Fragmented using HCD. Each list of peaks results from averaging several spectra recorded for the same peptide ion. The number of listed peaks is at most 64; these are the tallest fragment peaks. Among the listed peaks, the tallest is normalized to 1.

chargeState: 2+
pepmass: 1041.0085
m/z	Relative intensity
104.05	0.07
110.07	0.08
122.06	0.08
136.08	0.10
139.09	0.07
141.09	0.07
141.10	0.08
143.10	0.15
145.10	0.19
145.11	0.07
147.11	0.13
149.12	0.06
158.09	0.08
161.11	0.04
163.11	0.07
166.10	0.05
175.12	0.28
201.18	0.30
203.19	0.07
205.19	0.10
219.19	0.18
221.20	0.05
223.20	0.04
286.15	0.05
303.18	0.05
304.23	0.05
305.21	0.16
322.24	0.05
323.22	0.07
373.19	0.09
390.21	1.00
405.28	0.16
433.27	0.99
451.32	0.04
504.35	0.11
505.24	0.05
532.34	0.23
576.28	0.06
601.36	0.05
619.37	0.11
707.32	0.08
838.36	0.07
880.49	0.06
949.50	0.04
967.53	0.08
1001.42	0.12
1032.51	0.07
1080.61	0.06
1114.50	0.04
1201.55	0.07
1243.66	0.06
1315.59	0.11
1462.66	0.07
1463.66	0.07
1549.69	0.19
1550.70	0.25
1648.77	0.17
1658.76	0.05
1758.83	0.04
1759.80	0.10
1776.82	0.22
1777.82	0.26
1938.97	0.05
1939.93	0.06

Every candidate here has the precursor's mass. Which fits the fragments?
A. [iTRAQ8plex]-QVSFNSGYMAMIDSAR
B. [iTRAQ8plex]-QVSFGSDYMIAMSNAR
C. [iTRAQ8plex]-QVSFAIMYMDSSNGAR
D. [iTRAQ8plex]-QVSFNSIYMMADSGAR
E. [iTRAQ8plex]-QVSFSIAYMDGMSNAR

D, namely [iTRAQ8plex]-QVSFNSIYMMADSGAR. In terms of matched b and y ions, the counts are 12 for A, 8 for B, 9 for C, 21 for D and 8 for E.

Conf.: 0.99
Marked peaks:
m/z 175.12: y1
m/z 303.18: y3
m/z 390.21: y4
m/z 505.24: y5
m/z 576.28: y6
m/z 707.32: y7
m/z 838.36: y8
m/z 1001.42: y9
m/z 1114.50: y10
m/z 1201.55: y11
m/z 1315.59: y12
m/z 1462.66: y13
m/z 1549.69: y14
m/z 1648.77: y15
m/z 433.27: b1
m/z 532.34: b2
m/z 619.37: b3
m/z 880.49: b5
m/z 967.53: b6
m/z 1080.61: b7
m/z 1243.66: b8
m/z 158.09: y1-NH3
m/z 286.15: y3-NH3
m/z 373.19: y4-NH3
m/z 601.36: b3-H2O
m/z 949.50: b6-H2O
m/z 405.28: a1
m/z 504.35: a2
m/z 1032.51: prec-NH3^2
m/z 104.05: immonium M
m/z 136.08: immonium Y
m/z 305.21: tag ion
m/z 1463.66: y13 13C
m/z 1550.70: y14 13C